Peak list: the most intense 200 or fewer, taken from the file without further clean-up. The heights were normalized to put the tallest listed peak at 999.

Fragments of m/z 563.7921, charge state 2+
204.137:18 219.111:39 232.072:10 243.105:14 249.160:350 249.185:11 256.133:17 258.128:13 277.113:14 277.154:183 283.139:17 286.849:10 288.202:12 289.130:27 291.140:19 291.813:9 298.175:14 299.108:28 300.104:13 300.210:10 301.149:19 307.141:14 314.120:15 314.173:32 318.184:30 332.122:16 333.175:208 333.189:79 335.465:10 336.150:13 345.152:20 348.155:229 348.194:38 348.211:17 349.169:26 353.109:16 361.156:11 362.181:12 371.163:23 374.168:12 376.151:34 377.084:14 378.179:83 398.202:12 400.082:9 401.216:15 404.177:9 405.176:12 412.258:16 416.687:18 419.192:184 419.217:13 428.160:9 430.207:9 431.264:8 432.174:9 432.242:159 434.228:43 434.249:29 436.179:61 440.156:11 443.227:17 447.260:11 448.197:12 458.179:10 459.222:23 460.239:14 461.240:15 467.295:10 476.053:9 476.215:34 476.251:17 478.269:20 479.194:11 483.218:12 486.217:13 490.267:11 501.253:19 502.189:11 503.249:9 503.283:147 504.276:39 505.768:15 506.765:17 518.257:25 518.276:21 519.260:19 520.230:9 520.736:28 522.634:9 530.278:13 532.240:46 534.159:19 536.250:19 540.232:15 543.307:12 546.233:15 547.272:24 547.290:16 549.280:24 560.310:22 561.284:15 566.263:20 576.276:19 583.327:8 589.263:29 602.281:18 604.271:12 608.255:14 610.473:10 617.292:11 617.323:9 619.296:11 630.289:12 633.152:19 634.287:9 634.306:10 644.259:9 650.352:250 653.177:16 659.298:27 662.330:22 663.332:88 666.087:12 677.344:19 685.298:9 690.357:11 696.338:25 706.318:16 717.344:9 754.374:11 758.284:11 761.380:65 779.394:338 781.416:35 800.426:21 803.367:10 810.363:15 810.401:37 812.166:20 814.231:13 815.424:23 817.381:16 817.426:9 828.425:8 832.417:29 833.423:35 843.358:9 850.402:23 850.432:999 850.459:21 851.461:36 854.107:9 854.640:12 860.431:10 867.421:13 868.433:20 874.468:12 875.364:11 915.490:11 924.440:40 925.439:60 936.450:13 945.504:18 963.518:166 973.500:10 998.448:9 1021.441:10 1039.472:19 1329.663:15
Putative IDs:
1. YLAEFAVGEK (very strong, 99%)
Modified residues: none | Chemical formula: C53H79N11O16 | Explained intensity: 57% | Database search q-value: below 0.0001 | Neutral mass: 1125.570 Da | Order taken from the database: G8-K10
Peak assignments: y(3) at 333.175, y(4) at 432.242, y(5) at 503.283, y(6) at 650.352, y(7) at 779.394, y(8) at 850.432, y(9) at 963.518, b(2) at 277.154, b(3) at 348.194, y(7)-H2O at 761.380, y(8)-H2O at 832.417, y(9)-H2O at 945.504, b(4)-H2O at 459.222, b(8)-H2O at 833.423, a(2) at 249.160, internal FA at 219.111, internal LAE at 314.173, internal FAV at 318.184, internal AEF at 348.155, internal AEFA at 419.192, internal LAEF at 461.240

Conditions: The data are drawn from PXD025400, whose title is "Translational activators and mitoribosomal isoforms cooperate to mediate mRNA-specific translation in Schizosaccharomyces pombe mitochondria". Taxon: Schizosaccharomyces pombe 927. Recorded for this sample: material: mitochondria; extract: anti-cMyc immunoprecipitate. Proteolysis: trypsin. The instrument used was timsTOF Pro.